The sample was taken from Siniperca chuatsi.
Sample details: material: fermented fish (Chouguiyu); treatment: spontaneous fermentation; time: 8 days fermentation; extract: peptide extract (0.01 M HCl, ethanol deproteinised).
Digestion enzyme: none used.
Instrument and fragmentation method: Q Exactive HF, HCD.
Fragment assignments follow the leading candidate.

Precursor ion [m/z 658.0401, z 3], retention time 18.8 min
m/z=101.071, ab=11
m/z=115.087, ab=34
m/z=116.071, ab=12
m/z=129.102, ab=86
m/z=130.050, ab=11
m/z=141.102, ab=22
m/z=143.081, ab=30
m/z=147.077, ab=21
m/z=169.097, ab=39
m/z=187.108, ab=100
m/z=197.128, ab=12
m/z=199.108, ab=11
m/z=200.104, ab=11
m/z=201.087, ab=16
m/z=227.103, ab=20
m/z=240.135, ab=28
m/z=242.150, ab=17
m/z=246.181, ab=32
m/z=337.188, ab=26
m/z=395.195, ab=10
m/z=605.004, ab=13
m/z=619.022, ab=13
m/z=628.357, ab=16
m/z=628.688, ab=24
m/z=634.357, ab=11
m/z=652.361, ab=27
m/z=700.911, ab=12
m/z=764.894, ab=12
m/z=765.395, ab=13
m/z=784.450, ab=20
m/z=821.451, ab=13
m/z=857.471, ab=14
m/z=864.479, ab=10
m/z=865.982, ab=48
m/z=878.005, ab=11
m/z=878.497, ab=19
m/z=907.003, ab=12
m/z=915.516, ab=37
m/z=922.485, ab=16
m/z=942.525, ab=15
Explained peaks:
m/z 784.45: y13²⁺
m/z 865.98: y14²⁺
m/z 915.52: y15²⁺
m/z 143.08: b2
m/z 242.15: b3
m/z 878.01: b15²⁺
m/z 200.10: y2-H2O
m/z 201.09: y2-NH3
m/z 857.47: y14-NH3²⁺
m/z 907.00: y15-NH3²⁺
m/z 942.53: y16-NH3²⁺
m/z 634.36: b11-H2O²⁺
m/z 115.09: a2
m/z 652.36: parent-NH3³⁺
m/z 101.07: Q immonium
Interpretation: AAVYLRKPEKERIEAQA
Certainty: probable
Modified residues: none; Chemical formula: C87H146N26O26; Error: +4.2 ppm; Matched intensity: 35%; Bond coverage: 4 of 16; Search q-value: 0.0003